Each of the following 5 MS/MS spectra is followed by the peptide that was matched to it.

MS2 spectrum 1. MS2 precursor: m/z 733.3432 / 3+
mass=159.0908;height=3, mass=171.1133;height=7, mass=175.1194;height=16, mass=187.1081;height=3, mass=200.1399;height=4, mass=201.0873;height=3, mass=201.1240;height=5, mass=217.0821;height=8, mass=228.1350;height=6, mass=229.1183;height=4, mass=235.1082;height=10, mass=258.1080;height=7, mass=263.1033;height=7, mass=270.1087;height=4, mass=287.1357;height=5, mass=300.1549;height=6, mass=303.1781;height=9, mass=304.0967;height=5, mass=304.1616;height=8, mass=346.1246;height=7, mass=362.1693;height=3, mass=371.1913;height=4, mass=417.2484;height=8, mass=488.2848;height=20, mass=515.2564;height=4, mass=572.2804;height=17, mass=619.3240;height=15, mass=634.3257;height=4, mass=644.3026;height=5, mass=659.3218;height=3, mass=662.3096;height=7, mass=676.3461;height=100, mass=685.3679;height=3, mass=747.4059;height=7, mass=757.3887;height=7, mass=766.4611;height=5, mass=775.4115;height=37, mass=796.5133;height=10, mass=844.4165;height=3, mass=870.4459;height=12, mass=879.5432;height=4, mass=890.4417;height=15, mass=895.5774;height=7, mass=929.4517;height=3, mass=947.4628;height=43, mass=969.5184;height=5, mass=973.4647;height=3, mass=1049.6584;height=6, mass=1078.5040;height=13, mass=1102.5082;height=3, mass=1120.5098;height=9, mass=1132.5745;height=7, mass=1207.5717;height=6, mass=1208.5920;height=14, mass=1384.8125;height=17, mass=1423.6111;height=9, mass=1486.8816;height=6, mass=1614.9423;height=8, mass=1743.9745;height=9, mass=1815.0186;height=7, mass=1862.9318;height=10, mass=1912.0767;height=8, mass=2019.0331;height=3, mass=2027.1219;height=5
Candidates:
1) IGEAFSGISEEMGDVGMAIER | 0.99
Elemental formula: C92H148N24O34S2 | Precursor mass error: +2.1 ppm | Backbone bonds with an ion: 14 of 20 | Neutral mass: 2197.008 Da | Order taken from the database: I1-G2, F5-G7, I8-E11
Marked peaks:
mass=159.0908;height=3 (?), mass=171.1133;height=7 (b2), mass=175.1194;height=16 (y1), mass=187.1081;height=3 (?), mass=200.1399;height=4 (?), mass=201.0873;height=3 (int EA), mass=201.1240;height=5 (int IS), mass=217.0821;height=8 (int SE), mass=228.1350;height=6 (?), mass=229.1183;height=4 (?), mass=235.1082;height=10 (int FS), mass=258.1080;height=7 (int GEA), mass=263.1033;height=7 (?), mass=270.1087;height=4 (?), mass=287.1357;height=5 (y2-NH3), mass=300.1549;height=6 (b3), mass=303.1781;height=9 (?), mass=304.0967;height=5 (int MGD), mass=304.1616;height=8 (y2), mass=346.1246;height=7 (int SEE), mass=362.1693;height=3 (?), mass=371.1913;height=4 (b4), mass=417.2484;height=8 (y3), mass=488.2848;height=20 (y4), mass=515.2564;height=4 (?), mass=572.2804;height=17 (?), mass=619.3240;height=15 (y5), mass=634.3257;height=4 (?), mass=644.3026;height=5 (b7-H2O), mass=659.3218;height=3 (y6-NH3), mass=662.3096;height=7 (b7), mass=676.3461;height=100 (y6), mass=685.3679;height=3 (?), mass=747.4059;height=7 (?), mass=757.3887;height=7 (b8-H2O), mass=766.4611;height=5 (?), mass=775.4115;height=37 (?), mass=796.5133;height=10 (?), mass=844.4165;height=3 (b9-H2O), mass=870.4459;height=12 (?), mass=879.5432;height=4 (?), mass=890.4417;height=15 (y8), mass=895.5774;height=7 (?), mass=929.4517;height=3 (y9-H2O), mass=947.4628;height=43 (y9), mass=969.5184;height=5 (?), mass=973.4647;height=3 (b10-H2O), mass=1049.6584;height=6 (?), mass=1078.5040;height=13 (y10), mass=1102.5082;height=3 (b11-H2O), mass=1120.5098;height=9 (b11), mass=1132.5745;height=7 (?), mass=1207.5717;height=6 (?), mass=1208.5920;height=14 (?), mass=1384.8125;height=17 (?), mass=1423.6111;height=9 (b14), mass=1486.8816;height=6 (?), mass=1614.9423;height=8 (?), mass=1743.9745;height=9 (?), mass=1815.0186;height=7 (?), mass=1862.9318;height=10 (?), mass=1912.0767;height=8 (?), mass=2019.0331;height=3 (?), mass=2027.1219;height=5 (?)

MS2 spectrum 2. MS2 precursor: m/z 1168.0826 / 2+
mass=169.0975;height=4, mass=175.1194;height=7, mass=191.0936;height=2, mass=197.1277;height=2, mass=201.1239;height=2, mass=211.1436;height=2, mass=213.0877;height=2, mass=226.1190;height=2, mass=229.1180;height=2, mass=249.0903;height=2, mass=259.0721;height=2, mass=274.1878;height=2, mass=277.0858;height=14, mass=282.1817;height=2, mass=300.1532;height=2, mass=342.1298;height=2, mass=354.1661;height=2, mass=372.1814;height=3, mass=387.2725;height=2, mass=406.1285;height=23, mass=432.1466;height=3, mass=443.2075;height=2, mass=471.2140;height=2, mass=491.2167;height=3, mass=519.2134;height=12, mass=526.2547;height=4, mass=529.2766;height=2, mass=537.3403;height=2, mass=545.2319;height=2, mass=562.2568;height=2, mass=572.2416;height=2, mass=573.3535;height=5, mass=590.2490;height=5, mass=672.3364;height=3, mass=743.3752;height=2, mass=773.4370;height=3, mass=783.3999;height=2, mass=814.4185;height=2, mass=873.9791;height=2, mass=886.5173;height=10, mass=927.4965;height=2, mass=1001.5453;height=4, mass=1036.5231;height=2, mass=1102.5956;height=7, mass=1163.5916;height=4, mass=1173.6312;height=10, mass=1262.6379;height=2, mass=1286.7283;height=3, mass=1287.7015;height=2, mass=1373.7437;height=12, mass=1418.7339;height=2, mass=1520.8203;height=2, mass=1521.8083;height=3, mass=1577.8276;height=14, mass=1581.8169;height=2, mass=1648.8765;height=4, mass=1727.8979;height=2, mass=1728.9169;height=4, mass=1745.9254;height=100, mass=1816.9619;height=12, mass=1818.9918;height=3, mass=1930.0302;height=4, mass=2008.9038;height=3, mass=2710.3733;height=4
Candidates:
1) M(ox)EELAPAGFSLATDIAEWLVR | 0.99
Elemental formula: C105H163N25O33S | Precursor mass error: -2.5 ppm | Backbone bonds with an ion: 17 of 20 | Neutral mass: 2334.151 Da | Order taken from the database: M1-E2, S10-L11, A16-E17
Marked peaks:
mass=169.0975;height=4 (int AP), mass=175.1194;height=7 (y1), mass=191.0936;height=2 (?), mass=197.1277;height=2 (?), mass=201.1239;height=2 (int SL), mass=211.1436;height=2 (?), mass=213.0877;height=2 (b2-CH4SO), mass=226.1190;height=2 (int PAG), mass=229.1180;height=2 (int DI), mass=249.0903;height=2 (a2), mass=259.0721;height=2 (b2-H2O), mass=274.1878;height=2 (y2), mass=277.0858;height=14 (b2), mass=282.1817;height=2 (int LAP), mass=300.1532;height=2 (?), mass=342.1298;height=2 (b3-CH4SO), mass=354.1661;height=2 (?), mass=372.1814;height=3 (?), mass=387.2725;height=2 (y3), mass=406.1285;height=23 (b3), mass=432.1466;height=3 (?), mass=443.2075;height=2 (?), mass=471.2140;height=2 (?), mass=491.2167;height=3 (a4), mass=519.2134;height=12 (b4), mass=526.2547;height=4 (b5-CH4SO), mass=529.2766;height=2 (?), mass=537.3403;height=2 (?), mass=545.2319;height=2 (?), mass=562.2568;height=2 (a5), mass=572.2416;height=2 (b5-H2O), mass=573.3535;height=5 (y4), mass=590.2490;height=5 (b5), mass=672.3364;height=3 (?), mass=743.3752;height=2 (?), mass=773.4370;height=3 (y6), mass=783.3999;height=2 (?), mass=814.4185;height=2 (?), mass=873.9791;height=2 (?), mass=886.5173;height=10 (y7), mass=927.4965;height=2 (?), mass=1001.5453;height=4 (y8), mass=1036.5231;height=2 (?), mass=1102.5956;height=7 (y9), mass=1163.5916;height=4 (?), mass=1173.6312;height=10 (y10), mass=1262.6379;height=2 (?), mass=1286.7283;height=3 (?), mass=1287.7015;height=2 (?), mass=1373.7437;height=12 (y12), mass=1418.7339;height=2 (?), mass=1520.8203;height=2 (y13), mass=1521.8083;height=3 (?), mass=1577.8276;height=14 (y14), mass=1581.8169;height=2 (?), mass=1648.8765;height=4 (y15), mass=1727.8979;height=2 (?), mass=1728.9169;height=4 (y16-NH3), mass=1745.9254;height=100 (y16), mass=1816.9619;height=12 (y17), mass=1818.9918;height=3 (?), mass=1930.0302;height=4 (y18), mass=2008.9038;height=3 (?), mass=2710.3733;height=4 (?)

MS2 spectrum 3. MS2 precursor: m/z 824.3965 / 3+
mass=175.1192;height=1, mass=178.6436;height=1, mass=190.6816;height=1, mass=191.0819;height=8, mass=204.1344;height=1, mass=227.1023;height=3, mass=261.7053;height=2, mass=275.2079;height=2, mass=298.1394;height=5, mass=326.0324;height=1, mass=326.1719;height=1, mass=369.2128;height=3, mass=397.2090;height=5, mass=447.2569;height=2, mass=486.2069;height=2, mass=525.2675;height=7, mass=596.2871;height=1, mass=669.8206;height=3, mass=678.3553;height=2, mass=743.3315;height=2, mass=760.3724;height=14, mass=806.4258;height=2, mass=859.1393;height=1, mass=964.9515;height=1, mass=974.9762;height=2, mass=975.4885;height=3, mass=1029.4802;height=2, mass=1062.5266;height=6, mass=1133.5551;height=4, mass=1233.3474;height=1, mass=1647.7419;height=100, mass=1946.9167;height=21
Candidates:
1) APEVQPSTGTGGANAASGGSQQAGDKK | 0.90
Elemental formula: C99H163N33O41 | Precursor mass error: -0.3 ppm | Backbone bonds with an ion: 8 of 26 | Neutral mass: 2470.168 Da | Order taken from the database: A1-E3, P6-A15, G18-A23, G24-D25
Marked peaks:
mass=175.1192;height=1 (?), mass=178.6436;height=1 (?), mass=190.6816;height=1 (?), mass=191.0819;height=8 (?), mass=204.1344;height=1 (?), mass=227.1023;height=3 (?), mass=261.7053;height=2 (?), mass=275.2079;height=2 (y2), mass=298.1394;height=5 (b3), mass=326.0324;height=1 (?), mass=326.1719;height=1 (int PEV), mass=369.2128;height=3 (a4), mass=397.2090;height=5 (b4), mass=447.2569;height=2 (y4), mass=486.2069;height=2 (?), mass=525.2675;height=7 (b5), mass=596.2871;height=1 (?), mass=669.8206;height=3 (?), mass=678.3553;height=2 (?), mass=743.3315;height=2 (?), mass=760.3724;height=14 (?), mass=806.4258;height=2 (?), mass=859.1393;height=1 (?), mass=964.9515;height=1 (y22-H2O++), mass=974.9762;height=2 (?), mass=975.4885;height=3 (y10), mass=1029.4802;height=2 (y23-NH3++), mass=1062.5266;height=6 (y11), mass=1133.5551;height=4 (y12), mass=1233.3474;height=1 (?), mass=1647.7419;height=100 (?), mass=1946.9167;height=21 (y22)

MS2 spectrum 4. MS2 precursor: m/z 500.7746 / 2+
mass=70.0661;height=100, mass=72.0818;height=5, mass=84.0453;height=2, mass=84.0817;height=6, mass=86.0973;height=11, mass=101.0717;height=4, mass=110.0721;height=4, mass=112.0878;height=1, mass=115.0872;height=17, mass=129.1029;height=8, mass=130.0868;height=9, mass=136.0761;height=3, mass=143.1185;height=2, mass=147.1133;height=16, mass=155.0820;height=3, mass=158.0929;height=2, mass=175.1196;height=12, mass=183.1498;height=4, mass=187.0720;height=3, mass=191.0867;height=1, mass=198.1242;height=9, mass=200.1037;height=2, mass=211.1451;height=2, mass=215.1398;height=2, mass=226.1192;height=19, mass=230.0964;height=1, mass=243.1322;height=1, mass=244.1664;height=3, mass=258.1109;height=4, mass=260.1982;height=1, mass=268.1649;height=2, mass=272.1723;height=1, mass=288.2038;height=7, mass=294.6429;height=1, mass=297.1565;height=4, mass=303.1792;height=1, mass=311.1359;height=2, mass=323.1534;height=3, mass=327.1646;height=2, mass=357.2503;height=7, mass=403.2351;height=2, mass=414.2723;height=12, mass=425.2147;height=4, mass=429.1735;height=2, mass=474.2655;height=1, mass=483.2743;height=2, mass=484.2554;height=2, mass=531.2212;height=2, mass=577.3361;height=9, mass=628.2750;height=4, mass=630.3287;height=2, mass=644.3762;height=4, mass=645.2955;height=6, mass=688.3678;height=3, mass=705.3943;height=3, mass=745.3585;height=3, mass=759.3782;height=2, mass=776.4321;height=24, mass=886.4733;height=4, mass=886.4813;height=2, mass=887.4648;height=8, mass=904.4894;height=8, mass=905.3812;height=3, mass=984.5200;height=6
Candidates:
1) DAAVAVAVER | 0.90
Elemental formula: C42H73N13O15 | Precursor mass error: -0.3 ppm | Backbone bonds with an ion: 6 of 9 | Neutral mass: 999.535 Da | Order taken from the database: D1-A2, A5-V6, V8-E9
Marked peaks:
mass=70.0661;height=100 (?), mass=72.0818;height=5 (imm(V)), mass=84.0453;height=2 (imm(E-H2O)), mass=84.0817;height=6 (?), mass=86.0973;height=11 (?), mass=101.0717;height=4 (?), mass=110.0721;height=4 (?), mass=112.0878;height=1 (imm(R-NH3)), mass=115.0872;height=17 (?), mass=129.1029;height=8 (?), mass=130.0868;height=9 (?), mass=136.0761;height=3 (?), mass=143.1185;height=2 (?), mass=147.1133;height=16 (?), mass=155.0820;height=3 (?), mass=158.0929;height=2 (y1-NH3), mass=175.1196;height=12 (y1), mass=183.1498;height=4 (?), mass=187.0720;height=3 (b2), mass=191.0867;height=1 (?), mass=198.1242;height=9 (?), mass=200.1037;height=2 (?), mass=211.1451;height=2 (?), mass=215.1398;height=2 (?), mass=226.1192;height=19 (?), mass=230.0964;height=1 (?), mass=243.1322;height=1 (?), mass=244.1664;height=3 (?), mass=258.1109;height=4 (b3), mass=260.1982;height=1 (?), mass=268.1649;height=2 (?), mass=272.1723;height=1 (?), mass=288.2038;height=7 (?), mass=294.6429;height=1 (?), mass=297.1565;height=4 (?), mass=303.1792;height=1 (?), mass=311.1359;height=2 (?), mass=323.1534;height=3 (?), mass=327.1646;height=2 (?), mass=357.2503;height=7 (?), mass=403.2351;height=2 (y3), mass=414.2723;height=12 (?), mass=425.2147;height=4 (?), mass=429.1735;height=2 (?), mass=474.2655;height=1 (y4), mass=483.2743;height=2 (?), mass=484.2554;height=2 (?), mass=531.2212;height=2 (?), mass=577.3361;height=9 (?), mass=628.2750;height=4 (?), mass=630.3287;height=2 (?), mass=644.3762;height=4 (y6), mass=645.2955;height=6 (?), mass=688.3678;height=3 (?), mass=705.3943;height=3 (?), mass=745.3585;height=3 (?), mass=759.3782;height=2 (?), mass=776.4321;height=24 (?), mass=886.4733;height=4 (?), mass=886.4813;height=2 (?), mass=887.4648;height=8 (?), mass=904.4894;height=8 (?), mass=905.3812;height=3 (?), mass=984.5200;height=6 (?)

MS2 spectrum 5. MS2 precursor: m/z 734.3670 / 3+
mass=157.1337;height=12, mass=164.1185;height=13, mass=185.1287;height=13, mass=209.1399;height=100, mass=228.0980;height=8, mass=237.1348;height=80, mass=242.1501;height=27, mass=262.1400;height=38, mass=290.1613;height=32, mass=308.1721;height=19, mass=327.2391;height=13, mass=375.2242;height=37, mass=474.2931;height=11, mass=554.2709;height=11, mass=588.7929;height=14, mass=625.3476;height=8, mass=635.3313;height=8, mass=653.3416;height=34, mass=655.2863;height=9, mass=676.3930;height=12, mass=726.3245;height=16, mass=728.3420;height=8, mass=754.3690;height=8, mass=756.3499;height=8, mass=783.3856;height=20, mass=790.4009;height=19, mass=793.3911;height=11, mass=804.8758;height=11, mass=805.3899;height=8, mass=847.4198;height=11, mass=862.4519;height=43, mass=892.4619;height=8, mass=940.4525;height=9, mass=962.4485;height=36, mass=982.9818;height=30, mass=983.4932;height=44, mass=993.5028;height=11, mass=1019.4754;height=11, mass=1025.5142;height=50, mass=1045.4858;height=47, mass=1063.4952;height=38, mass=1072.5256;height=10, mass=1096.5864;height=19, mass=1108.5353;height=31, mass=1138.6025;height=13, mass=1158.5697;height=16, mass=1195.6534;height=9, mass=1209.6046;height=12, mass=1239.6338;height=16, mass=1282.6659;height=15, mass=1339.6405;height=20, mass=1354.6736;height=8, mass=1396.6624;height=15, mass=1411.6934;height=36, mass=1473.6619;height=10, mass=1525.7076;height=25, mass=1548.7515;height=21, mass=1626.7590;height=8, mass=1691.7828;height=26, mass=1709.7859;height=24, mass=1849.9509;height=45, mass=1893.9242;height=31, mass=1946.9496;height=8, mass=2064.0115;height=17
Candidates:
1) HVAPTFHGDTLYGETTVLDK | 0.99
Elemental formula: C99H149N25O32 | Precursor mass error: -0.4 ppm | Backbone bonds with an ion: 16 of 19 | Neutral mass: 2200.079 Da | Order taken from the database: P4-F6, D19-K20
Marked peaks:
mass=157.1337;height=12 (?), mass=164.1185;height=13 (?), mass=185.1287;height=13 (?), mass=209.1399;height=100 (a2), mass=228.0980;height=8 (?), mass=237.1348;height=80 (b2), mass=242.1501;height=27 (?), mass=262.1400;height=38 (y2), mass=290.1613;height=32 (b3-H2O), mass=308.1721;height=19 (b3), mass=327.2391;height=13 (?), mass=375.2242;height=37 (y3), mass=474.2931;height=11 (y4), mass=554.2709;height=11 (?), mass=588.7929;height=14 (b11++), mass=625.3476;height=8 (a6), mass=635.3313;height=8 (b6-H2O), mass=653.3416;height=34 (b6), mass=655.2863;height=9 (int PTFHGD), mass=676.3930;height=12 (y6), mass=726.3245;height=16 (?), mass=728.3420;height=8 (?), mass=754.3690;height=8 (?), mass=756.3499;height=8 (?), mass=783.3856;height=20 (?), mass=790.4009;height=19 (b7), mass=793.3911;height=11 (?), mass=804.8758;height=11 (b15-H2O++), mass=805.3899;height=8 (?), mass=847.4198;height=11 (b8), mass=862.4519;height=43 (y8), mass=892.4619;height=8 (?), mass=940.4525;height=9 (?), mass=962.4485;height=36 (b9), mass=982.9818;height=30 (y18++), mass=983.4932;height=44 (?), mass=993.5028;height=11 (?), mass=1019.4754;height=11 (?), mass=1025.5142;height=50 (y9), mass=1045.4858;height=47 (b10-H2O), mass=1063.4952;height=38 (b10), mass=1072.5256;height=10 (?), mass=1096.5864;height=19 (?), mass=1108.5353;height=31 (?), mass=1138.6025;height=13 (y10), mass=1158.5697;height=16 (b11-H2O), mass=1195.6534;height=9 (?), mass=1209.6046;height=12 (?), mass=1239.6338;height=16 (?), mass=1282.6659;height=15 (?), mass=1339.6405;height=20 (b12), mass=1354.6736;height=8 (y12), mass=1396.6624;height=15 (b13), mass=1411.6934;height=36 (y13), mass=1473.6619;height=10 (?), mass=1525.7076;height=25 (b14), mass=1548.7515;height=21 (y14), mass=1626.7590;height=8 (b15), mass=1691.7828;height=26 (?), mass=1709.7859;height=24 (b16-H2O), mass=1849.9509;height=45 (?), mass=1893.9242;height=31 (y17), mass=1946.9496;height=8 (y18-H2O), mass=2064.0115;height=17 (y19)

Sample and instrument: The sample is from Streptomyces rimosus subsp. rimosus. The proteins underwent trypsin digestion. Acquired on Q Exactive HF. The peak lists were processed by MaxQuant, which moves fragments of known charge to their 1+ m/z.